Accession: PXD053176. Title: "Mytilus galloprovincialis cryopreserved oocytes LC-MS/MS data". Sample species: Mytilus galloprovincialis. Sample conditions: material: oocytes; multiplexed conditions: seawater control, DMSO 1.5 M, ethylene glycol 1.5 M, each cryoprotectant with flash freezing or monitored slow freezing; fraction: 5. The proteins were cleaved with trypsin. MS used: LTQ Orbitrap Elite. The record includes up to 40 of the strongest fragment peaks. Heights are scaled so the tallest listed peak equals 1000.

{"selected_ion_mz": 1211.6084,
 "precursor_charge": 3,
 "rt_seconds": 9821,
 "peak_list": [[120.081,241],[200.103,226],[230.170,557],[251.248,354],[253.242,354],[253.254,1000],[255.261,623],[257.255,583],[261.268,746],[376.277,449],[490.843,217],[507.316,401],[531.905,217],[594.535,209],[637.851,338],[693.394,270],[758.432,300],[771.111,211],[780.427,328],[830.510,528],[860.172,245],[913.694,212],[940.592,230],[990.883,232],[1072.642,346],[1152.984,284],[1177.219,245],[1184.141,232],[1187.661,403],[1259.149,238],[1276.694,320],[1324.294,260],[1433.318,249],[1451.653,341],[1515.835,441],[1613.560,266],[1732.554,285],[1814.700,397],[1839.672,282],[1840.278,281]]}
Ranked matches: {"(+229.16)-K(+229.16)QDLEDSLQAQQYFADANEAESWMK(+229.16)": "highly likely"}
Modifications: a TMT 6/10/11-plex tag on the N-terminus, a TMT 6/10/11-plex tag on K1 and a TMT 6/10/11-plex tag on K25; Chemical formula: C151[13C]12H249N36[15N]3O52S; Theoretical neutral mass: 3631.8073 Da; Error: -1.1 ppm; Bonds covered: 9 of 24; Protein's organism: Mytilus galloprovincialis; Neutral mass: 3631.803 Da
Fragment matches:
y1: 376.277
y2: 507.316
y3: 693.394
y4: 780.427
b3: 830.510
b5: 1072.642
b6: 1187.661
b7^2: 637.851
b9: 1515.835
b9^2: 758.432
imm(F): 120.081
tag ion: 230.170